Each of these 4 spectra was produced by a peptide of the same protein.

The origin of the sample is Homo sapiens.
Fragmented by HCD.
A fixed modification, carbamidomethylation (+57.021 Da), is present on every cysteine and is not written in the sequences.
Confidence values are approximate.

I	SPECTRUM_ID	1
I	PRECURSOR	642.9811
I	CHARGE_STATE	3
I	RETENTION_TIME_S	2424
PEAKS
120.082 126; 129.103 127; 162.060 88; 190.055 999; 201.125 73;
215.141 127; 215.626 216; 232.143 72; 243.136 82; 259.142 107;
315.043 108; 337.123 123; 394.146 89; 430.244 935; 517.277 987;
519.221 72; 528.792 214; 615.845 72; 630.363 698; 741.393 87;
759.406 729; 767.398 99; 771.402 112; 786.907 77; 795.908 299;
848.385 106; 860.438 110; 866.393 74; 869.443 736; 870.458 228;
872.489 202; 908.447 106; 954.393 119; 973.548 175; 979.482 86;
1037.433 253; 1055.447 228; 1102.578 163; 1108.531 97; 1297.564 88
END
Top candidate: [Acetyl]-M[Oxidation]FGSSEKETIELSPTGR [near certain, 99%]
Peak assignments:
120.082 imm(F)
162.060 a1+
190.055 b1+
201.125 int. LS
215.141 int. TI
215.626 y4++
232.143 y2+
243.136 int. IE
259.142 y5++
337.123 b2+
394.146 b3+
430.244 y4+
517.277 y5+
519.221 b9-H2O++
615.845 y11++
630.363 y6+
741.393 y7-H2O+
759.406 y7+
767.398 y14++
786.907 y15-H2O++
795.908 y15++
860.438 y16-H2O++
869.443 y16++
872.489 y8+
954.393 b8+
973.548 y9+
1037.433 b9-H2O+
1055.447 b9+
1102.578 y10+
1297.564 b11+

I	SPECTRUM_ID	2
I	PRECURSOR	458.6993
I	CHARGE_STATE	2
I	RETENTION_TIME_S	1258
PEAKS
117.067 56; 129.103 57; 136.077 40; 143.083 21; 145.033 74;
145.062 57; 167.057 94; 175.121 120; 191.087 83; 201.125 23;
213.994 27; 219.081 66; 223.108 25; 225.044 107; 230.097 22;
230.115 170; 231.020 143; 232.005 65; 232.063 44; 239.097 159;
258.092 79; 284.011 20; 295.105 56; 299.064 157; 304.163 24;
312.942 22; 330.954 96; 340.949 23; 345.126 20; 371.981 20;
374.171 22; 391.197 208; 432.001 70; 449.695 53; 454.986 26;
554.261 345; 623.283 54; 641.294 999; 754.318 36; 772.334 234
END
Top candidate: GSMSYSER [near certain, 99%]
Peak assignments:
117.067 a2+
136.077 imm(Y)
145.062 b2+
175.121 y1+
191.087 int. SM-CO
219.081 int. SM
258.092 b3-H2O+
304.163 y2+
345.126 b4-H2O+
374.171 y3-NH3+
391.197 y3+
449.695 precursor-H2O++
554.261 y4+
623.283 y5-H2O+
641.294 y5+
754.318 y6-H2O+
772.334 y6+

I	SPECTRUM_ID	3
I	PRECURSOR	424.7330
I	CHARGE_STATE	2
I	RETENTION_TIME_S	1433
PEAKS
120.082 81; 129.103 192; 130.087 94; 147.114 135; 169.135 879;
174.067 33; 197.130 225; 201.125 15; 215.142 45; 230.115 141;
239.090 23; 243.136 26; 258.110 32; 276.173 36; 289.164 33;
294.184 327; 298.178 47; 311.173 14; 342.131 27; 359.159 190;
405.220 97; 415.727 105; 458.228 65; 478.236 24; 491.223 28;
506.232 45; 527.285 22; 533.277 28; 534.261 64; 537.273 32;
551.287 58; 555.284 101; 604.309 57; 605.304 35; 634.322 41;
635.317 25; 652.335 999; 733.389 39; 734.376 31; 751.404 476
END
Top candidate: PVTQEFK [near certain, 99%]
Peak assignments:
120.082 imm(F)
129.103 y1-H2O+
130.087 y1-NH3+
147.114 y1+
169.135 a2+
197.130 b2+
201.125 int. VT
230.115 int. TQ
258.110 int. QE
276.173 y2-H2O+
294.184 y2+
298.178 b3+
359.159 int. TQE
405.220 y3-H2O+
415.727 precursor-H2O++
458.228 int. VTQE
506.232 int. TQEF
527.285 a5+
533.277 y4-H2O+
534.261 y4-NH3+
537.273 b5-H2O+
551.287 y4+
555.284 b5+
634.322 y5-H2O+
652.335 y5+
733.389 y6-H2O+
734.376 y6-NH3+
751.404 y6+

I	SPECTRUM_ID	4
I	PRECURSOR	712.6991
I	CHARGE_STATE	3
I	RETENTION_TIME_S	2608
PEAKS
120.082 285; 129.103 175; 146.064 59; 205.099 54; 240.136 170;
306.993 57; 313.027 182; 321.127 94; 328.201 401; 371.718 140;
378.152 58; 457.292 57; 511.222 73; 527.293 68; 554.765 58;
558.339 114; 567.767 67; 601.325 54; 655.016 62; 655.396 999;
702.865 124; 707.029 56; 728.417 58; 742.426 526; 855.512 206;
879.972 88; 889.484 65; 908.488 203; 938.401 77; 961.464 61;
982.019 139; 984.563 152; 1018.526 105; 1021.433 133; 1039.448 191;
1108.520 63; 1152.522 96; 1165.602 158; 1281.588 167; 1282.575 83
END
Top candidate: [Acetyl]-MFGSSEKETIELSPTGRPK [near certain, 99%]
Peak assignments:
120.082 imm(F)
129.103 y1-H2O+
146.064 a1+
205.099 int. FG
321.127 b2+
328.201 y6++
371.718 y7++
378.152 b3+
457.292 y4+
511.222 b9-H2O++
558.339 y5+
567.767 b10-H2O++
655.016 y18+++
655.396 y6+
707.029 precursor-NH3+++
728.417 y13++
742.426 y7+
855.512 y8+
879.972 y16++
908.488 y17++
938.401 b8+
982.019 y18++
984.563 y9+
1021.433 b9-H2O+
1039.448 b9+
1152.522 b10+
1281.588 b11+

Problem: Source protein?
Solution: Lymphoid-specific helicase (HELLS, Q9NRZ9).

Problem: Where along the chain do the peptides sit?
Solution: MFGSSEKETIELSPTGR (491-507), MFGSSEKETIELSPTGRPK (491-509), PVTQEFK (583-589), GSMSYSER (647-654).

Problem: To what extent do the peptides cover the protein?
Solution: 4% coverage, from 34 of 838 residues.